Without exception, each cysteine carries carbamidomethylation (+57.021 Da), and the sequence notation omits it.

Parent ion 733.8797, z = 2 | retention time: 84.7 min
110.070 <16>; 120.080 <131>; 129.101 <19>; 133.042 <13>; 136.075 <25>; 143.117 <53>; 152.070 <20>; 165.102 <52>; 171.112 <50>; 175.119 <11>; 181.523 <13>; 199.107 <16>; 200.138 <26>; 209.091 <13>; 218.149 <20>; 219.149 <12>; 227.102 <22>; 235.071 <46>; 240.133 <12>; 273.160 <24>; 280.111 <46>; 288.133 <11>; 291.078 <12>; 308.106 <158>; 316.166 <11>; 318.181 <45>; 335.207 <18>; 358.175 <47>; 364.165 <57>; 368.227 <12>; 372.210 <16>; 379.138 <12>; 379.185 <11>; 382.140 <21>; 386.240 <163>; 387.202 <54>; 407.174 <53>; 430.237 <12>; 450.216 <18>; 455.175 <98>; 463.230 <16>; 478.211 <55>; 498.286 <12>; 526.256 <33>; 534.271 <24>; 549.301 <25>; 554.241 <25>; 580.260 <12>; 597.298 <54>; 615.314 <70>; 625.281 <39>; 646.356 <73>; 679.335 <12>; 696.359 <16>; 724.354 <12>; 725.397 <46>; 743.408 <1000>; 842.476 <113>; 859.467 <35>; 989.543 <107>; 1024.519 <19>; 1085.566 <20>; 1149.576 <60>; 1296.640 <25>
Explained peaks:
218.149  y2
386.240  y4
549.301  y5
646.356  y6
743.408  y7
372.210  y7++
842.476  y8
989.543  y9
1149.576  y10
1296.640  y11
171.112  b2
318.181  b3
478.211  b4
625.281  b5
724.354  b6
129.101  y1-H2O
200.138  y2-H2O
368.227  y4-H2O
143.117  a2
450.216  a4
240.133  int(PAA)
280.111  int(FC-CO)
308.106  int(FC)
358.175  int(PPY)
407.174  int(VFC)
455.175  int(FCF)
554.241  int(VFCF)
597.298  int(PPYPAA)
120.080  Imm-F
133.042  Imm-C(cam)
136.075  Imm-Y
Candidate sequences:
  AVFCFVPPYPAAK | very strong, 99%
Mods: only the fixed ones
Monoisotopic mass: 1465.7428 Da
Intensity explained: 77%
Cleavages seen: 9 of 12
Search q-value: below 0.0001
Protein: Uncharacterized protein (TGME49_309600, A0A125YR84)
Neutral mass: 1465.745 Da
Order not fixed by the main ion series: A1-V2, P10-A11, A12-K13

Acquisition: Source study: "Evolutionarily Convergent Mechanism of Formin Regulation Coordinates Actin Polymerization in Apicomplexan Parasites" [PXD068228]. The sample was taken from Toxoplasma gondii ME49. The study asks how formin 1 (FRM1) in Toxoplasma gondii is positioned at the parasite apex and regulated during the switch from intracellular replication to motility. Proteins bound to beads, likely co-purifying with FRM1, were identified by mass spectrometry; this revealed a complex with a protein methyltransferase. The sample: strain: ME49; extract: in-gel tryptic digest. Digested with trypsin. Acquisition was done on Orbitrap Eclipse.